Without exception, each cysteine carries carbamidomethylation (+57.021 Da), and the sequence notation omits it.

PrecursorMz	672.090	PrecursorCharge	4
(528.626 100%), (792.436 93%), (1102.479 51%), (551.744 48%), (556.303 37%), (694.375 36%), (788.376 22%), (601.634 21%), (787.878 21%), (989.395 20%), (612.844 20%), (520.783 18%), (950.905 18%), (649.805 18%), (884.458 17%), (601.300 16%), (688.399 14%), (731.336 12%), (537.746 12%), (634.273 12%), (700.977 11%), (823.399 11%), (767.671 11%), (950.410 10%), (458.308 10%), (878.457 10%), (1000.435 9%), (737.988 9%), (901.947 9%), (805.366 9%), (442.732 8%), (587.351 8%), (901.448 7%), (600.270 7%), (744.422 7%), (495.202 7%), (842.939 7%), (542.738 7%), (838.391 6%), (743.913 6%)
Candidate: RAWN(+0.98)TEDDLPVYLARPGSAAQTPR, 80%; something unlisted, 20%
Marked peaks:
442.732 → y9 2+
495.202 → b8 2+
520.783 → y10 2+
528.626 → y15 3+
542.738 → b9-H2O 2+
551.744 → b9 2+
556.303 → y11 2+
600.270 → b10 2+
601.300 → b15 3+
601.634 → b15 3+ 13C
612.844 → y12 2+
649.805 → b11 2+
694.375 → y13 2+
731.336 → b12 2+
743.913 → y14 2+
787.878 → b13 2+
788.376 → b13 2+ 13C
792.436 → y15 2+
823.399 → b14 2+
884.458 → y9
901.448 → b15 2+
901.947 → b15 2+ 13C
989.395 → b8
1102.479 → b9

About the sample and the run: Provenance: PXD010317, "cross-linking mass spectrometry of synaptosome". The sample originates from Mus musculus. Cleaved with trypsin. Acquisition details: instrument LTQ Orbitrap Elite, fragmentation CID.